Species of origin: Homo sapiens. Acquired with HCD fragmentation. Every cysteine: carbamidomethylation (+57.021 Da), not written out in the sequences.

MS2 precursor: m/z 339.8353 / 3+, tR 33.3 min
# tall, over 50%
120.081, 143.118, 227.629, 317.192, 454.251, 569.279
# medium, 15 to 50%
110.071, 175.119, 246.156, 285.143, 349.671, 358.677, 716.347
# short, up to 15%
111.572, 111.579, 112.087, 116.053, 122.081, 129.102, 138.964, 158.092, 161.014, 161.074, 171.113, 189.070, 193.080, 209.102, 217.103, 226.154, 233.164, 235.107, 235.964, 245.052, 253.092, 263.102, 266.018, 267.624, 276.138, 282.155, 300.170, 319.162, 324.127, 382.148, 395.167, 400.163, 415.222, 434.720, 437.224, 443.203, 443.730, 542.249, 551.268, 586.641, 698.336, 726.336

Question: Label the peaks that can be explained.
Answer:
  454.251 y4
  120.081 imm F
  143.118 int. GL-CO
  227.629 y4²⁺
  569.279 y5
  317.192 y3
  716.347 y6
  358.677 y6²⁺
  175.119 y1
  110.071 imm H
  246.156 y2
  285.143 y5²⁺
  349.671 y6-H2O²⁺
  171.113 int. GL
  209.102 int. HA
  253.092 int. DH
  443.730 y8²⁺
  276.138 y5-H2O²⁺
  698.336 y6-H2O
  300.170 y3-NH3
  263.102 int. FD
  189.070 b2
  400.163 int. FDH
  415.222 y7²⁺
  437.224 y4-NH3
  235.107 int. FD-CO
  551.268 y5-H2O
  395.167 int. DHAA
  434.720 y8-H2O²⁺
  161.074 a2
  158.092 y1-NH3
  112.087 imm R-NH3

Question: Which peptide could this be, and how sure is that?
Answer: MGLFDHAAR
Confidence: 0.99

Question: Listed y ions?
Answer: y1, y2, y3, y4, y5, y6, y7 and y8.

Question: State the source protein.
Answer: Isocitrate dehydrogenase [NAD] subunit alpha, mitochondrial (IDH3A, P50213), residues 318 to 326.